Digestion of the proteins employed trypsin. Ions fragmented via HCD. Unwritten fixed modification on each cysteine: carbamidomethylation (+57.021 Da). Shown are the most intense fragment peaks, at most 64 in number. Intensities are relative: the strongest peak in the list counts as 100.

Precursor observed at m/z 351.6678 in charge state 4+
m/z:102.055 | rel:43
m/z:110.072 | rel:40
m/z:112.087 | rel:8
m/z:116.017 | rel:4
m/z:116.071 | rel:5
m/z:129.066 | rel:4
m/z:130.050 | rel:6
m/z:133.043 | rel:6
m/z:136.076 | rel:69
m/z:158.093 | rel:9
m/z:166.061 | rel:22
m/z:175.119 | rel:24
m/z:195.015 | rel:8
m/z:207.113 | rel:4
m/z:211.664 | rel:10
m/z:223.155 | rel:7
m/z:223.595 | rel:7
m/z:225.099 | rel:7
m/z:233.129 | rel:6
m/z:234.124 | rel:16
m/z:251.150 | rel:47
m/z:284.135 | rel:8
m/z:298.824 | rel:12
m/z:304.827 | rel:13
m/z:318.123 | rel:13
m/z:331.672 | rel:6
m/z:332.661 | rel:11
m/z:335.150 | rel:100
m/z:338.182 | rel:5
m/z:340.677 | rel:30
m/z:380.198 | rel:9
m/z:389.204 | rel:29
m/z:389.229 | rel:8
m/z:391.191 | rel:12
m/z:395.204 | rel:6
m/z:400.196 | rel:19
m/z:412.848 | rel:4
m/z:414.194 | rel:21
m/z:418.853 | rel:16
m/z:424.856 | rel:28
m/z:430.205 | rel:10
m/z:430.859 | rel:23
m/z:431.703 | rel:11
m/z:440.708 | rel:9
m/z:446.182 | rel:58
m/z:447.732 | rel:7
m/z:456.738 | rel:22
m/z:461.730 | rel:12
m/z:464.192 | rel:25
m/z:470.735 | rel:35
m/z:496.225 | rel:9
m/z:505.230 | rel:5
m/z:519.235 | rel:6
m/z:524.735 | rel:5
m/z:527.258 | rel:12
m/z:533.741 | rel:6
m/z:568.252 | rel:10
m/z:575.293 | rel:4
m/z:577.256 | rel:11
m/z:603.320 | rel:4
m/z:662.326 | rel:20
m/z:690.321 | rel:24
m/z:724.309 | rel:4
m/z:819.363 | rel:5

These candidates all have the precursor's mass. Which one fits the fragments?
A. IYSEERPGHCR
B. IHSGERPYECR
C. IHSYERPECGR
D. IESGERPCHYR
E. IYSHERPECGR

B. Counting the matched b and y ions gives 3 for A, 15 for B, 6 for C, 4 for D and 2 for E.

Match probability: 99%
Ions assigned:
| m/z | ion |
|---|---|
| 175.119 | y1 |
| 335.150 | y2 |
| 464.192 | y3 |
| 724.309 | y5 |
| 440.708 | y6²⁺ |
| 505.230 | y7²⁺ |
| 533.741 | y8²⁺ |
| 577.256 | y9²⁺ |
| 430.859 | y10³⁺ |
| 251.150 | b2 |
| 338.182 | b3 |
| 395.204 | b4 |
| 340.677 | b6²⁺ |
| 389.204 | b7²⁺ |
| 470.735 | b8²⁺ |
| 158.093 | y1-NH3 |
| 318.123 | y2-NH3 |
| 446.182 | y3-H2O |
| 223.595 | y3-H2O²⁺ |
| 431.703 | y6-H2O²⁺ |
| 496.225 | y7-H2O²⁺ |
| 524.735 | y8-H2O²⁺ |
| 568.252 | y9-H2O²⁺ |
| 331.672 | b6-H2O²⁺ |
| 380.198 | b7-H2O²⁺ |
| 461.730 | b8-H2O²⁺ |
| 223.155 | a2 |
| 225.099 | internal HS |
| 430.205 | internal SGER |
| 102.055 | imm. E |
| 110.072 | imm. H |
| 112.087 | imm. R-NH3 |
| 133.043 | imm. C(cam) |
| 136.076 | imm. Y |